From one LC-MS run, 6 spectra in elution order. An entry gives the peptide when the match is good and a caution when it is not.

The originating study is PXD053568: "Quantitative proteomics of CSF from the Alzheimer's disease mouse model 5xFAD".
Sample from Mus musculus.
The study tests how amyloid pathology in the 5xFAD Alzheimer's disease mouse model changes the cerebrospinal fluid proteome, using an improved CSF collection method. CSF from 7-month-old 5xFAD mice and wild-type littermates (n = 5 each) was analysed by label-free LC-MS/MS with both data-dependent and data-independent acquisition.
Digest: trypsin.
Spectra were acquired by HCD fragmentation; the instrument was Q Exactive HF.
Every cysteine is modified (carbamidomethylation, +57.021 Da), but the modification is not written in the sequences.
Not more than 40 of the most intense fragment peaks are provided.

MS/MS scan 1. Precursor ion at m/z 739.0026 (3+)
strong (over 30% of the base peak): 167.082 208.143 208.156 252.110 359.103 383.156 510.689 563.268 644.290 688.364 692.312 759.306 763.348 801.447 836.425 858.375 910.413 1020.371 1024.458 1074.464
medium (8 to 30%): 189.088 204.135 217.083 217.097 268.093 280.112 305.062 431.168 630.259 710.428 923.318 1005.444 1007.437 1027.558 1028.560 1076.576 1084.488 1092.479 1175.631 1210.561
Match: NH(ox)YQAEVFSVNFAESEEAK - about even, 45%
Ions assigned:
563.268	y5
692.312	y6
763.348	y7
910.413	y8
1024.458	y9
1210.561	y11
431.168	b3
630.259	b5
759.306	b6
858.375	b7
1005.444	b8
1092.479	b9
1007.437	y9-NH3
1074.464	b9-H2O
644.290	b11-H2O++
189.088	int(ES-CO)
217.083	int(ES)

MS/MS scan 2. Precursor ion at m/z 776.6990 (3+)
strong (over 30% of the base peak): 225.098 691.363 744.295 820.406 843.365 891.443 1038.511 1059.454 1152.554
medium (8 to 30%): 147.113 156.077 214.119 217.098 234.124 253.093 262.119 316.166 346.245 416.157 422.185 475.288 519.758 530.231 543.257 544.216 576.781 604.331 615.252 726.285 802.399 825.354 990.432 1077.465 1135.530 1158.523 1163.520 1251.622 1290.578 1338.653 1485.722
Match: N(deam)HYQAEVFSVNFAESEEAKK - highly likely, 95%
Calculated mass: 2327.0706 Da
Mass error: +2.0 ppm
Share of listed intensity explained: 92%
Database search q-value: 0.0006
Order not fixed by the main ion series: N1-H2, A18-K19
Ions assigned:
147.113	y1
346.245	y3
475.288	y4
604.331	y5
691.363	y6
820.406	y7
891.443	y8
1038.511	y9
519.758	y9++
1152.554	y10
576.781	y10++
1251.622	y11
1338.653	y12
1485.722	y13
253.093	b2
416.157	b3
544.216	b4
615.252	b5
744.295	b6
843.365	b7
422.185	b7++
990.432	b8
1077.465	b9
1290.578	b11
802.399	y7-H2O
1135.530	y10-NH3
726.285	b6-H2O
825.354	b7-H2O
1059.454	b9-H2O
530.231	b9-H2O++
1158.523	b10-H2O
225.098	a2
214.119	int(VN)
234.124	int(NF-CO)
262.119	int(NF)

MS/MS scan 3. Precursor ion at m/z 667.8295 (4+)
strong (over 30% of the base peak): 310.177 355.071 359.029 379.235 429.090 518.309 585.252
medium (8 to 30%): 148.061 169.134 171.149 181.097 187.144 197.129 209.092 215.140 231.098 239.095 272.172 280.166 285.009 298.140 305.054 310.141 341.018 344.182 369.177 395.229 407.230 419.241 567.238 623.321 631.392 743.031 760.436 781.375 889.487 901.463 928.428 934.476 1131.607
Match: EPTLTEEPM(ox)KEPHEIEEIVFPR isolated at M+2 - more likely than not, 75%; else EPTLTEEPMKEP(ox)HEIEEIVFPR isolated at M+2 - less likely, 5%; else EPTLTEEP(ox)MKEPHEIEEIVFPR isolated at M+2 - less likely, 5%
Positional isomers that this scan does not fully resolve.
Ions assigned (top candidate):
272.172	y2
419.241	y3
518.309	y4
631.392	y5
760.436	y6
889.487	y7
1131.607	y9
209.092	b2-H2O
310.141	b3-H2O

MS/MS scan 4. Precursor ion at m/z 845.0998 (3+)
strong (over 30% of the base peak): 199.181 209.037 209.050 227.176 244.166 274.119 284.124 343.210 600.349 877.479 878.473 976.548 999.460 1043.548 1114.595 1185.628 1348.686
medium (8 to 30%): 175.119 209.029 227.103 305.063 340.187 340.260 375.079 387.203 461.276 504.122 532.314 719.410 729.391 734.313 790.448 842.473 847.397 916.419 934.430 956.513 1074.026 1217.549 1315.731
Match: VM(ox)ASGSGQLSPADPELVSAALYQPK isolated at M+1 - highly likely, 90%
Calculated mass: 2531.2578 Da
Share of listed intensity explained: 19%
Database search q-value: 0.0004
Order not fixed by the main ion series: V1-Q8, P11-D13, P14-L16, A20-Q23, P24-K25
Ions assigned:
244.166	y2
719.410	y6
790.448	y7
877.479	y8
976.548	y9
1315.731	y12
734.313	b8
847.397	b9
934.430	b10
1217.549	b13
916.419	b10-H2O

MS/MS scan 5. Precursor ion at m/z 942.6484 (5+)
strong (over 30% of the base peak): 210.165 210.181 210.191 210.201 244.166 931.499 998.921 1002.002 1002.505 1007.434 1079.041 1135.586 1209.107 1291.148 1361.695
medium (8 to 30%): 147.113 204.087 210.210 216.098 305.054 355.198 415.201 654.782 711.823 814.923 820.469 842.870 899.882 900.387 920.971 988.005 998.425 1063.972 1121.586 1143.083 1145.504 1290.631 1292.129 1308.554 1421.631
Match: TNTFRPTLPEEVSRPNYPGIM(ox)YLQSDFDLGCTCDDKVEPK isolated at M+3 - highly likely, 90%
Calculated mass: 4705.1775 Da
Share of listed intensity explained: 62%
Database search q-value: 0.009
Order not fixed by the main ion series: T1-N2, T3-L8, P9-R14, P15-Y17, P18-G19, Q24-S25, D26-D28, G30-E38
Ions assigned:
147.113	y1
244.166	y2
1308.554	y11
654.782	y11++
1421.631	y12
899.882	y15++
1007.434	y17++
1063.972	y18++
1145.504	y19++
216.098	b2
931.499	b8
814.923	b14++
1002.002	b17++
1079.041	b19++
1135.586	b20++
1209.107	b21++
1290.631	b22++
355.198	y3-H2O
998.425	y17-H2O++
998.921	y17-NH3++
415.201	int(PGIM(ox))
900.387	y15++ 13C
1002.505	b17++ 13C

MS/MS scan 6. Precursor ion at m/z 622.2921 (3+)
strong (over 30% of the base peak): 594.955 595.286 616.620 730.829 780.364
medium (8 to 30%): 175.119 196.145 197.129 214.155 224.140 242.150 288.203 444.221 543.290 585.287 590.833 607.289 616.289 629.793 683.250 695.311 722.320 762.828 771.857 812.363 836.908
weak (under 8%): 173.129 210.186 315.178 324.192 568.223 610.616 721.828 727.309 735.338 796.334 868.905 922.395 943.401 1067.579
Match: QLVAGVNYFLDVEM(ox)GR with a calcium ion in place of two protons (+37.947 Da) (unlocalised) - about even, 40%
Ions assigned:
175.119	y1
607.289	y5
727.309	y12++
762.828	y13++
812.363	y14++
868.905	y15++
242.150	b2
315.178	y3-CH4SO
444.221	y4-CH4SO
543.290	y5-CH4SO
695.311	y12-CH4SO++
730.829	y13-CH4SO++
780.364	y14-CH4SO++
836.908	y15-CH4SO++
224.140	b2-H2O
324.192	b3-NH3
214.155	a2
616.289	prec-H2O+++
616.620	prec-NH3+++